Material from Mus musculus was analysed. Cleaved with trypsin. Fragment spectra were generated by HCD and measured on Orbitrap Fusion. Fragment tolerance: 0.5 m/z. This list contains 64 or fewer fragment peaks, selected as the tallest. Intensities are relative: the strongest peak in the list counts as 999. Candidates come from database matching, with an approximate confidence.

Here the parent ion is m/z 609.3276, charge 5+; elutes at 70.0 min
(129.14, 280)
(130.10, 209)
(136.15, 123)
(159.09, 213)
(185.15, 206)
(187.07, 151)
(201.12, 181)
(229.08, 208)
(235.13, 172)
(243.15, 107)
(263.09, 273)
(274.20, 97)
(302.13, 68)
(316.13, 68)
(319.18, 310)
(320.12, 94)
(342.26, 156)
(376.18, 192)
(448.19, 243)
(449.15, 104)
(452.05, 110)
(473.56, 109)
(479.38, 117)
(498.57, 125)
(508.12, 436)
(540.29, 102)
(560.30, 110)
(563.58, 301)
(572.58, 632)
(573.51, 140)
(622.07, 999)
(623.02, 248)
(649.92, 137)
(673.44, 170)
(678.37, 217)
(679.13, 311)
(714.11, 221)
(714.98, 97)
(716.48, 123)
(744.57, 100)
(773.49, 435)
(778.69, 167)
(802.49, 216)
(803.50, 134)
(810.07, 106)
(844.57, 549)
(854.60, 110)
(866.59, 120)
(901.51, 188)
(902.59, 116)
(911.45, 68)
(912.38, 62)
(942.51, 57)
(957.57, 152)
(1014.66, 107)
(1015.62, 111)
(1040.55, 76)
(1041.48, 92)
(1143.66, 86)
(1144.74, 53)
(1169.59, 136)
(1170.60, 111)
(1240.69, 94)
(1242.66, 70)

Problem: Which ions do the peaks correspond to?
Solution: 673.44 (y6), 802.49 (y7 +E), 901.51 (y8 +V), 1014.66 (y9 +L), 508.12 (y9 2+), 1143.66 (y10 +E), 572.58 (y10 2+), 622.07 (y11 2+ +V), 714.11 (y13 2+ +AI), 778.69 (y14 2+ +E), 810.07 (y22 3+), 319.18 (b3 +NGF), 448.19 (b4 +E), 744.57 (b14 2+), 844.57 (b16 2+ +EA), 129.14 (y1-H2O), 1240.69 (y23-H2O 2+), 302.13 (b3-NH3), 803.50 (y7 isotope), 902.59 (y8 isotope), 1144.74 (y10 isotope)

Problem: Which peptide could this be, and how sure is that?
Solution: NGFEPASLKEEVGEEAIVELVENGKKVK
How sure: 99%

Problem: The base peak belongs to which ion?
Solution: Assignment for m/z 622.07: y11 2+, i.e. the last 11 residues (VELVENGKKVK), charge 2+.

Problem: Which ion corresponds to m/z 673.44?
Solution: For m/z 673.44, the assignment is y6: the last 6 residues (NGKKVK), charge 1+.

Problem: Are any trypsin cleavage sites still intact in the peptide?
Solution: The missed-cleavage count is 3, with no cut after K9, K25 and K26.